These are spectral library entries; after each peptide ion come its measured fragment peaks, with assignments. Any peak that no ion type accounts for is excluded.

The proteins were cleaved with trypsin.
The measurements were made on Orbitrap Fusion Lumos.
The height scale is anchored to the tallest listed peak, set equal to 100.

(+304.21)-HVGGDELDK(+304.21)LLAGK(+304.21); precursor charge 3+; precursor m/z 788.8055
110.0711; 49% "imm(H)" / 305.2135; 51% "tag ion" / 442.2729; 67% "b1"
451.3198; 100% "y1" / 508.3409; 47% "y2" / 541.3403; 39% "b2"
579.3771; 77% "y3" / 619.4276; 65% "y6^2" / 692.4615; 44% "y4"
780.4373; 44% "b9^2" / 836.9778; 48% "b10^2" / 893.5208; 53% "b11^2"
912.5376; 27% "y12^2" / 962.0696; 49% "y13^2" / 1127.5667; 46% "b8"
Confidence: near certain

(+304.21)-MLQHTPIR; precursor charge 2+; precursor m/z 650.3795
175.1181; 71% "y1" / 305.2141; 84% "tag ion" / 368.2276; 74% "y3-NH3"
385.2540; 68% "y3" / 436.2515; 65% "b1" / 458.2567; 38% "b5^2"
486.3003; 38% "y4" / 549.3350; 41% "b2" / 623.3561; 47% "y5"
641.3743; 77% "precursor-H2O^2" / 677.3959; 100% "b3" / 751.4196; 33% "y6"
786.4576; 26% "a4" / 814.4545; 46% "b4" / 864.5026; 35% "y7"
915.5021; 49% "b5"
Confidence: near certain